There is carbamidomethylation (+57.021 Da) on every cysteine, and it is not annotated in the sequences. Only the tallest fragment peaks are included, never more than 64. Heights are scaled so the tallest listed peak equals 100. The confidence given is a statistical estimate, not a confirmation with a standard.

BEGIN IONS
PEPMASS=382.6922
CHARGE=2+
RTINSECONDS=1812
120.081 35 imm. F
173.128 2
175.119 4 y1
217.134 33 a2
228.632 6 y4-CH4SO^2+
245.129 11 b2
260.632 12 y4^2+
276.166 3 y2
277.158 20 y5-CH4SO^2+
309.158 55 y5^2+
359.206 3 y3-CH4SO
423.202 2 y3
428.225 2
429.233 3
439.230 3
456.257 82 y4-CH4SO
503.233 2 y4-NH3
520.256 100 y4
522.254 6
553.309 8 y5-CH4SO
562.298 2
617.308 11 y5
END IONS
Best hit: FPPM[+15.9949]TR (prob. 99%)
Modifications: oxidation on M4 | Monoisotopic mass: 763.3687 Da | Error: +1.5 ppm | Explained intensity: 96% | Source protein: Nuclear protein AMMECR1 (AMMECR1, Q9Y4X0) | Position in protein: 202-207 | Taxon: Homo sapiens | Neutral mass: 763.370 Da

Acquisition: Source organism: Homo sapiens. Proteolysis: trypsin. Fragmentation mode: HCD.